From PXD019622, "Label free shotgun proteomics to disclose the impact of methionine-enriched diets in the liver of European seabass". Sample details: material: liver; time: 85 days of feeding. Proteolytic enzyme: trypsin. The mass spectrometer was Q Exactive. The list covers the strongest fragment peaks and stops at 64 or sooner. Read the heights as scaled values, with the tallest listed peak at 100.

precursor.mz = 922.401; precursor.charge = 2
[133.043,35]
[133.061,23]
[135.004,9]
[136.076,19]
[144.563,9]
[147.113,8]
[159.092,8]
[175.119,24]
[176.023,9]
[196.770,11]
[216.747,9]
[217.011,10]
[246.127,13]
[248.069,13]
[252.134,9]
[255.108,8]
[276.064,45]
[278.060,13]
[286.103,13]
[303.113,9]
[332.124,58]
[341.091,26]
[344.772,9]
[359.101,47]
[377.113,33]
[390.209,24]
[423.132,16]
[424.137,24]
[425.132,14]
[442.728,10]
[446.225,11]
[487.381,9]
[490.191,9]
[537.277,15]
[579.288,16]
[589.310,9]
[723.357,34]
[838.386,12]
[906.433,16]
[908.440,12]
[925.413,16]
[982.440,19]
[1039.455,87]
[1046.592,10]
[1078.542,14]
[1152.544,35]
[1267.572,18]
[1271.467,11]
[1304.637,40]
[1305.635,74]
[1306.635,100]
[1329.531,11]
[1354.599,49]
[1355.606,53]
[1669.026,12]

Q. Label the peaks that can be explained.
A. 175.119 [y1], 390.209 [y3], 537.277 [y4], 723.357 [y5], 838.386 [y6], 925.413 [y7], 982.440 [y8], 1039.455 [y9], 1152.544 [y10], 1267.572 [y11], 1354.599 [y12], 377.113 [b3], 490.191 [b4], 359.101 [b3-H2O], 133.043 [immonium C(cam)], 159.092 [immonium W], 1355.606 [y12 isotope]

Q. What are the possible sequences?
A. ESC(cam)ISDLGGSDWFSQR
Estimated confidence: firm, 99%

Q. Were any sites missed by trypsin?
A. No site was missed.

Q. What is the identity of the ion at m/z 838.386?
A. m/z 838.386 = y6; the last 6 residues (DWFSQR), charge 1+.

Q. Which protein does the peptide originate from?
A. CMP-N-acetylneuraminate-beta-galactosamide-alpha-2,3-sialyltransferase 2 (st3gal8, A0A8P4GHT6), residues 98 to 113; number of other genes with the same peptide: 1.